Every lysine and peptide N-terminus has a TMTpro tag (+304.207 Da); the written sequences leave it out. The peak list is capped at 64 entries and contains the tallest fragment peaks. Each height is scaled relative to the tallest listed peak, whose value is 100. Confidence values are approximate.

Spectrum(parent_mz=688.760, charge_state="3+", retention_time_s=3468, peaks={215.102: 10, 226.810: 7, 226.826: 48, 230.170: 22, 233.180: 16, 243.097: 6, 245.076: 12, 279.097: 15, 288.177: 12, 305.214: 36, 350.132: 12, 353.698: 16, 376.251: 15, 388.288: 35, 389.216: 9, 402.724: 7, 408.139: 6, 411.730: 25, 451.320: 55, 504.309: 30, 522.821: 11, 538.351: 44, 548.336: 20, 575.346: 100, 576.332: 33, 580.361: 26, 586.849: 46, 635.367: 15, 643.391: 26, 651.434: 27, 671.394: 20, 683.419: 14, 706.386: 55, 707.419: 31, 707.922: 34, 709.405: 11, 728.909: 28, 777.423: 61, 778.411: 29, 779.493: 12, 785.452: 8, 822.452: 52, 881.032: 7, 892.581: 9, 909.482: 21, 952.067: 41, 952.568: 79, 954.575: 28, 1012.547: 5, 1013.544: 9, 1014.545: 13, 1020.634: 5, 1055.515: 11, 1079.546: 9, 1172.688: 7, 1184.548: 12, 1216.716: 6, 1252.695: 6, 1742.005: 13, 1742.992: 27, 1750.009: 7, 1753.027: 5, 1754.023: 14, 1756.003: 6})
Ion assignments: 305.21 [cleaved tag], 451.32 [y1+], 522.82 [b4++], 538.35 [y2+], 586.85 [b5++], 643.39 [b6++], 651.43 [y3+], 707.42 [b7++], 707.92 [b7++ iso1], 779.49 [y4+], 892.58 [y5+], 1020.63 [y6+], 1172.69 [b5+]
Proposed peptide: SKGYQLQISK
Match probability: 99%
Calculated monoisotopic mass: 2063.2561 Da; Share of listed intensity explained: 24%; From protein: FecR protein domain-containing protein (Bd2405, Q6MKI5); Position in protein: 453-462; Organism: Bdellovibrio bacteriovorus

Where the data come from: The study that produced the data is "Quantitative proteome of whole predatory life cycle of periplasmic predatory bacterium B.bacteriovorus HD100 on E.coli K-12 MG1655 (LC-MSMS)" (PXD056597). Species of origin: Bdellovibrio bacteriovorus HD100. Conditions of this sample: strain: HD100 and K-12 MG1655; material: cell pellet; genotype: wild type; medium: Ca/HEPES buffer. The proteins underwent trypsin digestion. Measured on Orbitrap Fusion Lumos.